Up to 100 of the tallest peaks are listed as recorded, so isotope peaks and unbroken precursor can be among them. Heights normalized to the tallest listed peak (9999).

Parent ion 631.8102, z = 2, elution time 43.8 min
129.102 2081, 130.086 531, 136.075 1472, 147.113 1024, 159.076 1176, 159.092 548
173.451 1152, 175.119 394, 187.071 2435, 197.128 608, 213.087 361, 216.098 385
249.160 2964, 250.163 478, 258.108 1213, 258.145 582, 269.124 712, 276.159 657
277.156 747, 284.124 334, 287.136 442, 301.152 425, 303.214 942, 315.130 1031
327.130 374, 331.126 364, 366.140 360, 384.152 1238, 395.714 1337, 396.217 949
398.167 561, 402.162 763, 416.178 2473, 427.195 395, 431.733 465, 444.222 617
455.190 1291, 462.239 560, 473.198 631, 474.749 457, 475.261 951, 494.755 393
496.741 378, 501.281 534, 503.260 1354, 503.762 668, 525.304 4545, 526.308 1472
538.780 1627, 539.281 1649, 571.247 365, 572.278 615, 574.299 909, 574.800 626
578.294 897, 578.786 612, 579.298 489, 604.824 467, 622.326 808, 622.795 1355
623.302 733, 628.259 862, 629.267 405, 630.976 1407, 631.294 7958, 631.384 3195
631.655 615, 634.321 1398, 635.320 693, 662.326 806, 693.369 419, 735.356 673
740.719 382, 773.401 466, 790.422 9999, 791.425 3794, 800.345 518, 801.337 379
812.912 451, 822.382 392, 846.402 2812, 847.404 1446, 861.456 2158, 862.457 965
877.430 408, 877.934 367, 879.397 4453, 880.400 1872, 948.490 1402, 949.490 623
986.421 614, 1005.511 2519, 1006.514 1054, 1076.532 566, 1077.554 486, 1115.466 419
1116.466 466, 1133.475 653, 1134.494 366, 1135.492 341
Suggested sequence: DAAGSAPAFGDRK
Confidence in the match: 99%
Protein: Delta-aminolevulinic acid dehydratase (hemB, C0D1U9) | Residues: 206-218 | Species: [Clostridium] asparagiforme | Precursor neutral mass: 1261.606 Da
Ions assigned: 147.113 = y1+ +K | 303.214 = y2+ +R | 475.261 = y4+ +GD | 622.326 = y5+ +F | 693.369 = y6+ +A | 790.422 = y7+ +P | 395.714 = y7++ | 861.456 = y8+ +A | 948.490 = y9+ +S | 474.749 = y9++ | 1005.511 = y10+ +G | 503.260 = y10++ | 538.780 = y11++ +A | 574.299 = y12++ +A | 187.071 = b2+ +DA | 258.108 = b3+ +A | 315.130 = b4+ +G | 402.162 = b5+ +S | 473.198 = b6+ +A | 129.102 = y1-H2O+ | 130.086 = y1-NH3+ | 773.401 = y7-NH3+ | 384.152 = b5-H2O+ | 455.190 = b6-H2O+ | 159.076 = a2+ | 287.136 = a4+ | 216.098 = internal-AGS | 396.217 = y7++ M+1 | 503.762 = y10++ M+1 | 539.281 = y11++ M+1 | 574.800 = y12++ M+1 | 791.425 = y7+ M+1 | 862.457 = y8+ M+1 | 949.490 = y9+ M+1 | 1006.514 = y10+ M+1

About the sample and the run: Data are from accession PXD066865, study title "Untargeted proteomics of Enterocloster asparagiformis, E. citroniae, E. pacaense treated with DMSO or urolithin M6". Sample details: material: cell lysate; treatment: vehicle (DMSO); time: 4 h. Digested with trypsin. The mass spectrometer used for acquisition was Orbitrap Fusion.